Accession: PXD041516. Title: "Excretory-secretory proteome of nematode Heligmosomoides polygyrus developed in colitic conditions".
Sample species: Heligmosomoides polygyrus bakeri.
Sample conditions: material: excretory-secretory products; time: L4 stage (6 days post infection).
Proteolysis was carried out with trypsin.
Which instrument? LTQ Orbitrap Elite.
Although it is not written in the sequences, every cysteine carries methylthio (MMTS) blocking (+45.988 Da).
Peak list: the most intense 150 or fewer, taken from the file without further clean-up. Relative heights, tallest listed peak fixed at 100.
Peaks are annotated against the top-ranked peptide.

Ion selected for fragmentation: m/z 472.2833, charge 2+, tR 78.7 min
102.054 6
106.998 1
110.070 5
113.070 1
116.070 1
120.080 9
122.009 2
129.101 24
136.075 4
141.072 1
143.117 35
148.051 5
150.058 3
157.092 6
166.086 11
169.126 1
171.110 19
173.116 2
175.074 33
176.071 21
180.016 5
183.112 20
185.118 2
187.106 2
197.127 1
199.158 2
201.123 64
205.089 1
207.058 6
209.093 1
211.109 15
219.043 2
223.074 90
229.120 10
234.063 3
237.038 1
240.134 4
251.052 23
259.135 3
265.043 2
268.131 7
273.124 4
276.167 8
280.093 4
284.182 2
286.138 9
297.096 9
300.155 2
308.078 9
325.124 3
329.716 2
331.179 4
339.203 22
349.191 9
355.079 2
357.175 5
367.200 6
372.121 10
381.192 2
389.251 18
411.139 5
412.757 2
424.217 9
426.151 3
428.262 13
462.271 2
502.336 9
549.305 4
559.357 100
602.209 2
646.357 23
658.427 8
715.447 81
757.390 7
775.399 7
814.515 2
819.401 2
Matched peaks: y2 276.167, y3 389.251, y4 502.336, y5 559.357, y6 658.427, y6^2 329.716, y7 715.447, y8 814.515, b2 229.120, b3 286.138, b2-18 211.109, b3-18 268.131, b4-18 367.200, b5-18 424.217, a1 102.054, a2 201.123
ID: EVGVGLLTR (99%)
Modified residues: none
Formula: C41H74N12O13
Precursor error: +2.3 ppm
Matched intensity: 41%
Bond coverage: 7 of 8
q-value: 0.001
Protein match: FABP domain-containing protein (HPBE_LOCUS22196, A0A3P8BXV7)
Protein's organism: Heligmosomoides polygyrus
Measured neutral mass: 942.552 Da